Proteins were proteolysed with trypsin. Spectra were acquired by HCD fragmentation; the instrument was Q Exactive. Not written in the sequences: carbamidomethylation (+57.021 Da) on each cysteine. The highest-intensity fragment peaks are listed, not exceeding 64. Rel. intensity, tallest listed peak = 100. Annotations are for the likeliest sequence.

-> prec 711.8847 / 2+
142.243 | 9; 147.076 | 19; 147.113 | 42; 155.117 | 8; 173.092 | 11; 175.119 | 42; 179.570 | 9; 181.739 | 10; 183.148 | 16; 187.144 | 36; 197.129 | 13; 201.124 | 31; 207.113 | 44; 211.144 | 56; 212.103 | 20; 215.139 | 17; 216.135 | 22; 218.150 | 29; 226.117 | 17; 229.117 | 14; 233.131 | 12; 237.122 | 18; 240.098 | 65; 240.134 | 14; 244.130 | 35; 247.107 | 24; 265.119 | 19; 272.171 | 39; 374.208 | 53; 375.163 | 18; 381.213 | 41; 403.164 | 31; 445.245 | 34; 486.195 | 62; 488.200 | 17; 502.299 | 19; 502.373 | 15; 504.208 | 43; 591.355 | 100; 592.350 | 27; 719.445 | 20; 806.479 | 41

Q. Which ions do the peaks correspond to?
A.
mz,ion
147.11,y1 +K
218.15,y2 +A
381.21,y3 +Y
591.36,y5 +PL
719.45,y6 +K
806.48,y7 +S
240.10,b2 +[Gln->pyro-Glu]-QQ
403.16,b3 +Y
504.21,b4 +T
201.12,y2-NH3
502.30,y9-NH3^2
486.20,b4-H2O
212.10,a2
375.16,a3
183.15,internal-PL-CO
187.14,internal-TL-CO
197.13,internal-TL-H2O
211.14,internal-PL
215.14,internal-TL
216.14,internal-SK
237.12,internal-YT-CO
247.11,internal-YT-H2O
265.12,internal-YT
374.21,internal-PLY
445.25,internal-PLYA

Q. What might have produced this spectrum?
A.
* [Gln->pyro-Glu]-QQYTLSKPLYAK [0.99]